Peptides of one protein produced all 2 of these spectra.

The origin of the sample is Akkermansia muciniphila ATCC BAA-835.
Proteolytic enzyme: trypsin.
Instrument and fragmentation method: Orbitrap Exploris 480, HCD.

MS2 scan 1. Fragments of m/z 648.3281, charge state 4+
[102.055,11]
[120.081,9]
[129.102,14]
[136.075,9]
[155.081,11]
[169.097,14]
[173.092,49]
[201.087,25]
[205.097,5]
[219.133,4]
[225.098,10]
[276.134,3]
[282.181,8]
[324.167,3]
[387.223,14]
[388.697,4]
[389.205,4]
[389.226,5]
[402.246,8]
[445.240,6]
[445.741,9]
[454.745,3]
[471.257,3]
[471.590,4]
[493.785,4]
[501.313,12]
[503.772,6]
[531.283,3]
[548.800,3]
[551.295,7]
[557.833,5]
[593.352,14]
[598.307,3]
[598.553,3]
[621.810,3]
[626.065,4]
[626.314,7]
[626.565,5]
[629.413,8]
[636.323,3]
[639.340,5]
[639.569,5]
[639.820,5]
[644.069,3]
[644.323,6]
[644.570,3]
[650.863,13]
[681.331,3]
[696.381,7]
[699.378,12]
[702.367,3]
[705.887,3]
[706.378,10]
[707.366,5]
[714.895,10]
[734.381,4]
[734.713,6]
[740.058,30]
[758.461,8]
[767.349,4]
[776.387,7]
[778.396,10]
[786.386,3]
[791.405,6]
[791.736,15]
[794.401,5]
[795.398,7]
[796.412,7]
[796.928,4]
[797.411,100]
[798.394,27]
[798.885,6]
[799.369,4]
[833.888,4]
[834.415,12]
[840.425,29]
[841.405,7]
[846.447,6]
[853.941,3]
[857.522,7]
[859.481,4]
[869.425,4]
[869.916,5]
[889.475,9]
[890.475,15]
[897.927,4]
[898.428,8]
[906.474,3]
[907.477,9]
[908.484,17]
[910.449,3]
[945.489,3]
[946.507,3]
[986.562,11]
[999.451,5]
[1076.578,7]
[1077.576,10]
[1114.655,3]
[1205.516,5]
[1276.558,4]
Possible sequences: {"AEGDLRENGGYQDAKEVEKVLNR": "99%"}
Ion assignments:
y21+++	797.411
a2	173.092
y19+++	740.058
y22+++	840.425
b2	201.087
y10++	593.352
y11++	650.863
y4	501.313
imm E	102.055
y8	986.562
y12++	714.895
y20+++	778.396
y12-NH3++	706.378
imm Y	136.075
y5	629.413
y6	758.461
y3	402.246
y13++	796.412
y7	857.522
parent-NH3++++ M+1	644.323
b10	999.451
y9++	557.833
y8++	493.785
y9	1114.655
parent-NH3++++ M+2	644.570
y21++++	598.307
y21++++ M+1	598.553
y13+++	531.283
y18+++	702.367
y12-H2O++	705.887
parent-NH3++++	644.069

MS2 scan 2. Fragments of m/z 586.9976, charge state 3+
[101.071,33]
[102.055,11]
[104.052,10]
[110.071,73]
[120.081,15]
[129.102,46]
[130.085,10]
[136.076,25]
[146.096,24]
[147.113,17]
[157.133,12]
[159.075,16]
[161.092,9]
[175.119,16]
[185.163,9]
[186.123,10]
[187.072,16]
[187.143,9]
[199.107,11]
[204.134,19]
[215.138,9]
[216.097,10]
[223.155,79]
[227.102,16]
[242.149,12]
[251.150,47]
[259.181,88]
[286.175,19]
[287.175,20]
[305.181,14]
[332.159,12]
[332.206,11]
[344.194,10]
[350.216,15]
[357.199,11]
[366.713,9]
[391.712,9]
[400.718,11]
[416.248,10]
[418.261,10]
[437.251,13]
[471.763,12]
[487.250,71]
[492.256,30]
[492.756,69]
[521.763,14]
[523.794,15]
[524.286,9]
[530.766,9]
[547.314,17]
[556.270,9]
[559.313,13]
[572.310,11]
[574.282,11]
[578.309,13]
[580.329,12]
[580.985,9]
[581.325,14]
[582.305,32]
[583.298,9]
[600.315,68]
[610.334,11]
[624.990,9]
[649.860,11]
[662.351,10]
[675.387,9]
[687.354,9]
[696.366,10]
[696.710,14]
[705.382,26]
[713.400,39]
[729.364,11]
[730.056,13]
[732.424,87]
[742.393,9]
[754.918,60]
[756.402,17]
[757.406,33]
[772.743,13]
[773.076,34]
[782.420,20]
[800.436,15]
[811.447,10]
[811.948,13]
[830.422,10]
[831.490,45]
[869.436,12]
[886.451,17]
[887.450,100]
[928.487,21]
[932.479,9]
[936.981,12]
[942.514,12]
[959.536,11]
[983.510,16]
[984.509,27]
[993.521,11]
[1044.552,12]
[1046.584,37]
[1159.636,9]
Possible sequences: {"HIVSYLSQVGKELTGK": "99%"}
Ion assignments:
y7	732.424
a2	223.155
imm H	110.071
b5	600.315
y14++	754.918
b2	251.150
y1-H2O	129.102
y8	831.490
b6	713.400
y10	1046.584
imm Q	101.071
b5-H2O	582.305
y13++	705.382
imm Y	136.076
b8	928.487
b7-H2O	782.420
y3-H2O	287.175
y2	204.134
y5	547.314
y1	147.113
internal-TG	159.075
b7	800.436
y10++	523.794
b3	350.216
parent-NH3+++	581.325
y3	305.181
b4	437.251
y15++ M+1	811.948
y9-NH3	942.514
y9-NH3++	471.763
y11++	580.329
b7++	400.718
b6++	357.199
y9	959.536
imm E	102.055
b3-H2O	332.206
y8++	416.248
y15++	811.447
y4	418.261
y1-NH3	130.085
y2-H2O	186.123
y13-H2O++	696.366
internal-SQ	216.097
b12-H2O++	662.351
y7++	366.713
internal-LT-CO	187.143
b7-H2O++	391.712
parent-H2O+++	580.985
internal-LT	215.138

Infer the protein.
GreA/GreB family elongation factor (Amuc_0531, B2UNZ9).

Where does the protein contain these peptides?
AEGDLRENGGYQDAKEVEKVLNR (493-515), HIVSYLSQVGKELTGK (572-587).

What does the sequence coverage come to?
The protein has 615 residues and they cover 39 of them (6%).